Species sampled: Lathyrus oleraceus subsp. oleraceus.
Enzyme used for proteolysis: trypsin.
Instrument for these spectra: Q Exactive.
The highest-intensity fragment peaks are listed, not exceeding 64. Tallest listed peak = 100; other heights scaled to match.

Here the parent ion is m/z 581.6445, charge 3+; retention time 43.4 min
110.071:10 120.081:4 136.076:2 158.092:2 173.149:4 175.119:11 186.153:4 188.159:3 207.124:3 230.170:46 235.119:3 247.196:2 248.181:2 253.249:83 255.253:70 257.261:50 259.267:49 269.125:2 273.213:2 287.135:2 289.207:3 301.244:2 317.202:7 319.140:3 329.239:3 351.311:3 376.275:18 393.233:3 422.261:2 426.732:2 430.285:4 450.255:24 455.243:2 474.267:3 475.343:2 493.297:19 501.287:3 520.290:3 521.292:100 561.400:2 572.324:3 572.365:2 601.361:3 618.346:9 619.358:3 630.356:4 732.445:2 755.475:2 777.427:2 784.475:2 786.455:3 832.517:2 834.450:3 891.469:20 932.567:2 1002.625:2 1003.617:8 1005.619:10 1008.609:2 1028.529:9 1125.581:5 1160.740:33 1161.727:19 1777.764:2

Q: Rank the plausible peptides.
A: [TMT6plex]-YGAPPHGGFGVGLER, firm, 99%

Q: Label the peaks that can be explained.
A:
110.07,immonium H
120.08,immonium F
136.08,immonium Y
158.09,y1-NH3
175.12,y1
230.17,intact tag
287.14,y2-NH3
319.14,internal GGFG
393.23,b1
422.26,a2
426.73,b6++
450.26,b2
455.24,b7++
474.27,y4
493.30,a3
521.29,b3
618.35,b4
630.36,y6
777.43,y7
834.45,y8
891.47,y9
1028.53,y10
1125.58,y11